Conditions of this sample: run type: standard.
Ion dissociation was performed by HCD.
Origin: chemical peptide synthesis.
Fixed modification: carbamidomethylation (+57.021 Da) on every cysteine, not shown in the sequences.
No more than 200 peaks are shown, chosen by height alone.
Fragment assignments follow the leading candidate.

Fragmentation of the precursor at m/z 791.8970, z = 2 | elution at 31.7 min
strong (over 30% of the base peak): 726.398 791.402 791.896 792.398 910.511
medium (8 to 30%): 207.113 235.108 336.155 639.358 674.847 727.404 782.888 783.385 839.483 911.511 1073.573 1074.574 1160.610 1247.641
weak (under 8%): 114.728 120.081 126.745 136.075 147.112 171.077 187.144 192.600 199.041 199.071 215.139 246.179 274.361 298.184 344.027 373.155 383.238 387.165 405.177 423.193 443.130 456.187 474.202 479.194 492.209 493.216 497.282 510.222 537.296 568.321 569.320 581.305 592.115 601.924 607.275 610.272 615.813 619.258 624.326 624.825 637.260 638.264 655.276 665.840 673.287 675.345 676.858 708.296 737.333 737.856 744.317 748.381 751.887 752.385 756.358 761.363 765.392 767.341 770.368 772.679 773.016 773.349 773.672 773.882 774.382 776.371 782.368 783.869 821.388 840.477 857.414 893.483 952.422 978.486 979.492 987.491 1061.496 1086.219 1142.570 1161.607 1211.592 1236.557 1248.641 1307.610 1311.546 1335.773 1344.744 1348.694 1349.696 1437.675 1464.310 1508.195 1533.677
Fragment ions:
mz,ion
120.081,immonium F
136.075,immonium Y
147.112,y(1)
207.113,a(2)
235.108,b(2)
246.179,y(2)
336.155,b(3)
383.238,y(3)
405.177,b(4)-H2O
423.193,b(4)
492.209,b(5)-H2O
493.216,b(5)-H2O isotope
497.282,y(4)
510.222,b(5)
537.296,y(10)++
568.321,y(5)
569.320,y(5) isotope
615.813,y(12)-NH3++
624.326,y(12)++
624.825,y(12)++ isotope
639.358,y(6)
655.276,b(6)-H2O
665.840,y(13)-H2O++
673.287,b(6)
674.847,y(13)++
675.345,y(13)++ isotope
726.398,y(7)
727.404,y(7) isotope
744.317,b(7)
748.381,y(14)++
782.888,p-H2O++
783.385,p-NH3++
791.896,p++
792.398,p++ isotope
839.483,y(8)
857.414,b(8)
893.483,y(9)-NH3
910.511,y(9)
911.511,y(9) isotope
1073.573,y(10)
1074.574,y(10) isotope
1160.610,y(11)
1161.607,y(11) isotope
1247.641,y(12)
1248.641,y(12) isotope
1348.694,y(13)
1349.696,y(13) isotope
Putative peptide: SFTSSYAISAANHVK
How sure: very high
Modifications: none; Chemical formula: C70H107N19O23; Theoretical neutral mass: 1581.7787 Da; Precursor error: +0.5 ppm; Share of listed intensity explained: 73%; Observed mass: 1581.779 Da; Order not fixed by the main ion series: none